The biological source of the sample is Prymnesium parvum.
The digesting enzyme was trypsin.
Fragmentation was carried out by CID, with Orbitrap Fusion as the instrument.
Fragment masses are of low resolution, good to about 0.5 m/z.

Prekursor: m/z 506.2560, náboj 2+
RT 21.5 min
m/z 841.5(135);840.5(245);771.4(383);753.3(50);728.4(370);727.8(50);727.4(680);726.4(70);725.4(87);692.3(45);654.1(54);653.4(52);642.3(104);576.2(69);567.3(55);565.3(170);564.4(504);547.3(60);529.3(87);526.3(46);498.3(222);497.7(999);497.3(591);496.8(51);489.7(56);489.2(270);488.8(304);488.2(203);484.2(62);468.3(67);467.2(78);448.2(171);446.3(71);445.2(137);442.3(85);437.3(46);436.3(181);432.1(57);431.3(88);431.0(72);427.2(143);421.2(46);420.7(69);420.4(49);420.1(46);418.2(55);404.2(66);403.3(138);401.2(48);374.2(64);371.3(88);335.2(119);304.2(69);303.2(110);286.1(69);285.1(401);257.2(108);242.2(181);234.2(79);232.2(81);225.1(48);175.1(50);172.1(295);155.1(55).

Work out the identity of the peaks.
y2 +SK 234.2
y3 +T 335.2
y4 +T 436.3
y5 +Q 564.4
y6 +Y 727.4
y7 +L 840.5
y7^2+ 420.7
b2 +GN 172.1
b3 +L 285.1
b4 +Y 448.2
b5 +Q 576.2
y4-H2O 418.2
y5-NH3 547.3
b2-NH3 155.1
a3 257.2
precursor-H2O^2+ 497.7
y4 iso1 437.3
y5 iso1 565.3
y7 iso1 841.5

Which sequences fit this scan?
{"GNLYQTTSK": "99%"}

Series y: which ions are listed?
y2, y3, y4, y5, y6 and y7.